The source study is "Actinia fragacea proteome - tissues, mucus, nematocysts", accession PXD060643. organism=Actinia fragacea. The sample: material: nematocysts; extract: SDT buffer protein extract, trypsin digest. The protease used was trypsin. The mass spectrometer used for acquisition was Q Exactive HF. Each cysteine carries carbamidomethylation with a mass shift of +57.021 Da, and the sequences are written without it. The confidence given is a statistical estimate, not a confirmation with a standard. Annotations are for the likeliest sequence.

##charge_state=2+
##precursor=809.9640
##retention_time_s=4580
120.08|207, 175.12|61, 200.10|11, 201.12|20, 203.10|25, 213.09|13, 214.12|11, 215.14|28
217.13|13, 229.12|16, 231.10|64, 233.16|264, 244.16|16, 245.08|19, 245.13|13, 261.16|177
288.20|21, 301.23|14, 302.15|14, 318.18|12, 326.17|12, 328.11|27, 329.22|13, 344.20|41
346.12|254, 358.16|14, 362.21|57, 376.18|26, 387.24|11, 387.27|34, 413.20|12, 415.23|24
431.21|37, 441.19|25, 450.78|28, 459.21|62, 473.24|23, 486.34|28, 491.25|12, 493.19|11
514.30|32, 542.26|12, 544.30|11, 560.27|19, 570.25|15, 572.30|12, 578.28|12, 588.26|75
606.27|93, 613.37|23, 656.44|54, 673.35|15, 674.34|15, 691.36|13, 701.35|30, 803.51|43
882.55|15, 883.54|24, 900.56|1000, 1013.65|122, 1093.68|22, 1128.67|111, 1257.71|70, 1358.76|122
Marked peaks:
120.08 → Imm-F
175.12 → y1
201.12 → DI-28 internal
203.10 → TE-28 internal
213.09 → TE-18 internal
215.14 → LT internal
217.13 → PF-28 internal
229.12 → DI internal
231.10 → TE internal
233.16 → a2
245.08 → ED internal
245.13 → PF internal
261.16 → b2
288.20 → y2
302.15 → PFG internal
318.18 → FGL internal
326.17 → DIP internal
328.11 → TED-18 internal
344.20 → b3-18
346.12 → TED internal
358.16 → EDI internal
362.21 → b3
387.27 → y3
415.23 → IPFG internal
450.78 → y8^2+
459.21 → LTED internal
473.24 → b4-18
486.34 → y4
491.25 → b4
514.30 → PFGLV internal
578.28 → a5
588.26 → b5-18
606.27 → b5
613.37 → PFGLVV internal
656.44 → y6
701.35 → b6-18
803.51 → y7
883.54 → y8-17
900.56 → y8
1013.65 → y9
1128.67 → y10
1257.71 → y11
1358.76 → y12
Hits:
1. FLTEDIPFGLVVIR | 99%
Mods: none | Formula: C78H123N17O20 | Calculated mass: 1617.9130 Da | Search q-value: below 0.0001 | Residues the ladder does not order: F1-L2, G9-L10